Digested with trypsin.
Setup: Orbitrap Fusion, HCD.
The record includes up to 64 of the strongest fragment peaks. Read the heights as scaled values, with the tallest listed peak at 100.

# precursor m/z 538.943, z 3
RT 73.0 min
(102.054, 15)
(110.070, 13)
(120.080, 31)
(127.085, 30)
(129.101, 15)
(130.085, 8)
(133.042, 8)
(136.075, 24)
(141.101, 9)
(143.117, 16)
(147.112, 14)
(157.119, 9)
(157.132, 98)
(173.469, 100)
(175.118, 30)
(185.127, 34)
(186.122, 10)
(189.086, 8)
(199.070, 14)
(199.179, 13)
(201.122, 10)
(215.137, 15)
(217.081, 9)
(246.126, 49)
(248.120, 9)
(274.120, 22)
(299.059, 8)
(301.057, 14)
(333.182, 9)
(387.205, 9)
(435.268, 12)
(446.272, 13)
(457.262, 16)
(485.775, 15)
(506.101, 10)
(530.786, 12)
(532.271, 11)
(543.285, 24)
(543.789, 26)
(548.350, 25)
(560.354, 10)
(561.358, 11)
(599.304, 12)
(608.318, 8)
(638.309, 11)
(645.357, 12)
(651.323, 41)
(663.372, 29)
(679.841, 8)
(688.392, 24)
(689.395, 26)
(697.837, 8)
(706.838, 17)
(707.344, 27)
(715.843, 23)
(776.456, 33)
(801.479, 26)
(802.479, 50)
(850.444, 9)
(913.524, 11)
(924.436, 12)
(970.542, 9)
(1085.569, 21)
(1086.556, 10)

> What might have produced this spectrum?
ALESEN[+0.9840]GHLDLFLR, firm

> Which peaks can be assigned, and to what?
175.118 y1, 435.268 y3, 548.350 y4, 663.372 y5, 776.456 y6, 913.524 y7, 457.262 y7^2+, 970.542 y8, 485.775 y8^2+, 1085.569 y9, 543.285 y9^2+, 651.323 y11^2+, 715.843 y12^2+, 185.127 b2, 706.838 y12-H2O^2+, 157.132 a2, 189.086 int ES-CO, 199.070 int ES-H2O, 217.081 int ES, 102.054 immonium E, 110.070 immonium H, 120.080 immonium F, 543.789 y9^2+ isotope, 707.344 y12-H2O^2+ isotope

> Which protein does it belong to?
NLR family CARD domain-containing protein 3 (H4Q32_001038, A0ABQ8MK77), residues 744 to 757; the same sequence is also encoded elsewhere (other genes: 11).

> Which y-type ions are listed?
y1, y3, y4, y5, y6, y7, y8, y9, y11 and y12.